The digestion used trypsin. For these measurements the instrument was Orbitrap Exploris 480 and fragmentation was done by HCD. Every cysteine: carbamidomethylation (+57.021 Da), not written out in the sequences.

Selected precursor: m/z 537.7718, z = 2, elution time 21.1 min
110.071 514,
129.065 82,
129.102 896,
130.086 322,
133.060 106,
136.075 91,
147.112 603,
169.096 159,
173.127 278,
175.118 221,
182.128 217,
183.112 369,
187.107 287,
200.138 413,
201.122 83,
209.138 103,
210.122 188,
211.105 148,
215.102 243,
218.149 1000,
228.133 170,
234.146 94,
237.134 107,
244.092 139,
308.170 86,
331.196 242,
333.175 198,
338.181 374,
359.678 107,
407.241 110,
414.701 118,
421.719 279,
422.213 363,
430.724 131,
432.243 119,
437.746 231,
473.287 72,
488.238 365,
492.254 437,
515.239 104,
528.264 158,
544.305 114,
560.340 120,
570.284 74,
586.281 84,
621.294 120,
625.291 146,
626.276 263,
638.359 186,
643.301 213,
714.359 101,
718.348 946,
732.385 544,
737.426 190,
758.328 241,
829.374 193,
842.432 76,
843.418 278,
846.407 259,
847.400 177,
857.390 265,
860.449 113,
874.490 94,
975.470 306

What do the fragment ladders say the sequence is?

In neutral form, the 2+ precursor at m/z 537.7718 has a mass of 1073.529 Da.

y ladder (C-terminus first), start = water + proton (19.018):
y1 147.112: +128.094 = K
y2 218.149: +71.037 = A
y3 333.175: +115.026 = D
y4 432.243: +99.068 = V
y5 560.340: +128.097 = K
y7 732.385: +172.045 = a gap, perhaps D + G
y8 860.449: +128.064 = Q
y9 975.470: +115.021 = D
What is left from the last y ion to MH+: 99.07 = V

b ladder from the N-terminus, baseline proton = 1.007:
b2 215.102: +214.095 = a gap, perhaps D + V
b 643.301: +428.199 = an unassigned stretch
b 857.390: +214.089 = a gap, perhaps D + V
Interval from the last b ion to the full peptide (MH+ less H2O): 199.14 = a gap, perhaps A + K

So far the sequence reads VDQ<gap 172.045>KVDAK, with masses in place of the unread parts.

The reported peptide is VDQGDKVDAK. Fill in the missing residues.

172.045 Da is GD, whose residues add up to 172.048.
Whole peptide: calculated 1073.535 Da, measured 1073.529.

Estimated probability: 99%
Fragment annotation:
y(2) 218.149
y(1)-18 129.102
y(1) 147.112
y(7) 732.385
y(2)-18 200.138
y(9)^2 488.238
y(8)-17^2 422.213
y(1)-17 130.086
y(9) 975.470
a(2) 187.107
y(8)-18^2 421.719
y(8)-17 843.418
b(8) 857.390
b(6)-17 626.276
b(2) 215.102
b(6) 643.301
y(3) 333.175
b(6)-18 625.291
internal DQ 244.092
y(8)^2 430.724
y(5) 560.340
y(4) 432.243
y(8) 860.449
y(2)-17 201.122
y(8)-18 842.432